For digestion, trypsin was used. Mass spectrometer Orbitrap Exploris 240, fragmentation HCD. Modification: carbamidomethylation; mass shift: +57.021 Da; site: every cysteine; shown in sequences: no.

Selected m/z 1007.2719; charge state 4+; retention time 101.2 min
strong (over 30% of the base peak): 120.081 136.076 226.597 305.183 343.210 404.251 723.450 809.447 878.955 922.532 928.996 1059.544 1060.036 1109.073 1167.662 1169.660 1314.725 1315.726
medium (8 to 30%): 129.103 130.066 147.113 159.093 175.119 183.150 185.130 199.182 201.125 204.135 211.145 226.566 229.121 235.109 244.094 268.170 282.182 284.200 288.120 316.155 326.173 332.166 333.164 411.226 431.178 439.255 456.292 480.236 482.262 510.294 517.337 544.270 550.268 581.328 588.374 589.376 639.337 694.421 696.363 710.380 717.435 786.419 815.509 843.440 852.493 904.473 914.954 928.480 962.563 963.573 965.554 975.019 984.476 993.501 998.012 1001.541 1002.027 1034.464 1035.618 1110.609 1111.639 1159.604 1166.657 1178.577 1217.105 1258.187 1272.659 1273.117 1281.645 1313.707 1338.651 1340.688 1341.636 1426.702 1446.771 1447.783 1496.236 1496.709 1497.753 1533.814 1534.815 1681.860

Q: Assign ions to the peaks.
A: 175.119 (y1 +R) | 343.210 (y3 +PA) | 456.292 (y4 +L) | 723.450 (y7 +PAV) | 852.493 (y8 +E) | 786.419 (y14²⁺) | 843.440 (y15²⁺ +N) | 878.955 (y16²⁺ +A) | 928.480 (y17²⁺ +V) | 1002.027 (y18²⁺ +F) | 1059.544 (y19²⁺ +D) | 1109.073 (y20²⁺ +V) | 1159.604 (y21²⁺ +T) | 1217.105 (y22²⁺ +D) | 1338.651 (y24²⁺ +DQ) | 1496.236 (y27²⁺ +SDL) | 229.121 (b2 +LD) | 326.173 (b3 +P) | 439.255 (b4 +L) | 510.294 (b5 +A) | 639.337 (b6 +E) | 710.380 (b7 +A) | 809.447 (b8 +V) | 922.532 (b9 +L) | 1035.618 (b10 +L) | 962.563 (y9-H2O) | 963.573 (y9-NH3) | 993.501 (y18-NH3²⁺) | 1447.783 (b14-H2O) | 201.125 (a2) | 282.182 (int. PLA) | 284.200 (int. AVL) | 316.155 (int. LSD) | 411.226 (int. PLAE) | 431.178 (int. SDLD) | 482.262 (int. PLAEA) | 581.328 (int. PLAEAV) | 120.081 (imm(F))

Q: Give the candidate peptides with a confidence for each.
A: LDPLAEAVLLSDLDQDTVDFVANFDNSQKEPAVLPAR (0.99)

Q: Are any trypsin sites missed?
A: Uncut after K29; total 1.

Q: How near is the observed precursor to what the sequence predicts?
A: Theoretical m/z = 1007.2640, thus error = +7.8 ppm.